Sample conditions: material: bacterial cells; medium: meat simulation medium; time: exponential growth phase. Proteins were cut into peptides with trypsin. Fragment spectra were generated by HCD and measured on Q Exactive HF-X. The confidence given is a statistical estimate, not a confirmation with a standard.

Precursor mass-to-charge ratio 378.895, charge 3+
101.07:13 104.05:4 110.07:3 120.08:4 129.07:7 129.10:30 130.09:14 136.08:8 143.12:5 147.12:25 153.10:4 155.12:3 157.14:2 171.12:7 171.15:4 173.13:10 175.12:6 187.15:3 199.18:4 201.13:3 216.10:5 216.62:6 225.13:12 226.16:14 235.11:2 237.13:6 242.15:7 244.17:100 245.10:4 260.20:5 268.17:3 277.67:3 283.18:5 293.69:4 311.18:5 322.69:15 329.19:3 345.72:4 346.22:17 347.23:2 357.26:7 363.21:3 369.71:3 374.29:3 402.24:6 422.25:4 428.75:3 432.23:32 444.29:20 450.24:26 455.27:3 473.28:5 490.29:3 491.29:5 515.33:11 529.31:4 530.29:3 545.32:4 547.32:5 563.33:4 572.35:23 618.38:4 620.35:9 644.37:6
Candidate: KYASLGASIPK
Est. probability: 0.99
PTMs: none; Share of listed intensity explained: 70%; Backbone bonds with an ion: 8 of 10; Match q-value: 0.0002; Source protein: ATP-dependent zinc metalloprotease FtsH (ftsH, A0A1D2KGM4); Position in protein: 196-206
Peak identities: 101.07 int(GA-CO), 129.07 int(GA), 129.10 y1-H2O, 130.09 y1-NH3, 136.08 immonium Y, 143.12 int(LG-CO), 147.12 y1, 171.12 int(LG), 173.13 int(SL-CO), 201.13 int(SL), 216.10 int(GAS), 216.62 b4-H2O^2, 226.16 y2-H2O, 235.11 int(YA), 242.15 int(LGA), 244.17 y2, 277.67 y6-H2O^2, 329.19 int(ASLG), 357.26 y3, 363.21 b3, 422.25 a4, 432.23 b4-H2O, 444.29 y4, 450.24 b4, 515.33 y5, 545.32 b5-H2O, 563.33 b5, 572.35 y6, 620.35 b6